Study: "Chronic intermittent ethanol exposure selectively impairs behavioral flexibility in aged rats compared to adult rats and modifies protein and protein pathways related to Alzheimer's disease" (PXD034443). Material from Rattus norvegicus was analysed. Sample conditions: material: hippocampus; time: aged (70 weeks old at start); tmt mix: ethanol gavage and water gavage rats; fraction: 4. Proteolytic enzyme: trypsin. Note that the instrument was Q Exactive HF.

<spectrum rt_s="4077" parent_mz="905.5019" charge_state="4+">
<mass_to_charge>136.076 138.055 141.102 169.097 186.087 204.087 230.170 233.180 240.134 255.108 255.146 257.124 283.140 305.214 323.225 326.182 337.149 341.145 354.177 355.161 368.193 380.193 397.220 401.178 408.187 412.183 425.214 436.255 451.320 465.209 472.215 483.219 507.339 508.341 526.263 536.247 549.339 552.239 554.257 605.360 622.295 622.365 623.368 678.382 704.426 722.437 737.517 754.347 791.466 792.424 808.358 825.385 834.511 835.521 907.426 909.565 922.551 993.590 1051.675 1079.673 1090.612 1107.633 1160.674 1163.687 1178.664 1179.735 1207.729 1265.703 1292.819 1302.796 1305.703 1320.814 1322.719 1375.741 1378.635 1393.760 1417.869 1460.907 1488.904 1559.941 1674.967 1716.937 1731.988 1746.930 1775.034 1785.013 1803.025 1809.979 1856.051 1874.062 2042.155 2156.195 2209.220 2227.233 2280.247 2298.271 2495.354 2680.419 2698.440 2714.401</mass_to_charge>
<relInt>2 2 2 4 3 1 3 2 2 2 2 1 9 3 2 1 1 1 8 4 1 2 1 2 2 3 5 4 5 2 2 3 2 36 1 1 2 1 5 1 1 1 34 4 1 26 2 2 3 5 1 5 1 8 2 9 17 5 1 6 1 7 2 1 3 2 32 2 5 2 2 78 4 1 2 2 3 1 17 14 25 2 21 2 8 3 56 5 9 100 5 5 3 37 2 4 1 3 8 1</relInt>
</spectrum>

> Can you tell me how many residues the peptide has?
Peptide length = 30 residues.

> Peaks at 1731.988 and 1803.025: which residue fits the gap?
Observed difference: 71.037. Matching residue: alanine (A). Residue mass: 71.037.

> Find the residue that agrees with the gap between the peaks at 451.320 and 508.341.
Between the peaks lies a gap of 57.021, matching glycine (G), for which the residue mass is 57.021.

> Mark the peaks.
451.320,y1
508.341,y2
737.517,b1
909.565,b3
1079.673,b5
1207.729,b6
1320.814,b7
1417.869,b8
1488.904,b9
1559.941,b10
1674.967,b11
1731.988,b12
1803.025,b13
1874.062,b14
2042.155,b16
2156.195,b17
2227.233,b18
2298.271,b19
2698.440,b24
605.360,y3-NH3
704.426,y4-NH3
1375.741,y12-NH3
1302.796,b7-H2O
1785.013,b13-H2O
1856.051,b14-H2O
2209.220,b18-H2O
2280.247,b19-H2O
2495.354,b22-H2O
1305.703,b23-NH3++
2680.419,b24-H2O
1051.675,a5
1179.735,a6
1292.819,a7
1460.907,a9
1775.034,a13
141.102,internal PA-CO
169.097,internal PA
186.087,internal AN
240.134,internal PAA
257.124,internal ANA
283.140,internal PAN
354.177,internal APAN
355.161,internal PAAD
412.183,internal PAADG
425.214,internal PANAA
483.219,internal PAADGA
305.214,cleaved tag

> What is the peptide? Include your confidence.
(tmtpro)-K(tmtpro)GDGLQLPAADGAAPANAAGSANASLVNGK(tmtpro)
Assignment confidence: very high, 99%

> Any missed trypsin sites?
The enzyme failed to cut after K1, giving a count of 1.

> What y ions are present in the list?
y1 and y2.

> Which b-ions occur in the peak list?
b1, b3, b5, b6, b7, b8, b9, b10, b11, b12, b13, b14, b16, b17, b18, b19 and b24.

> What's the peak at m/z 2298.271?
That's b19 at m/z 2298.271, in other words the first 19 residues (KGDGLQLPAADGAAPANAA), charge 1+.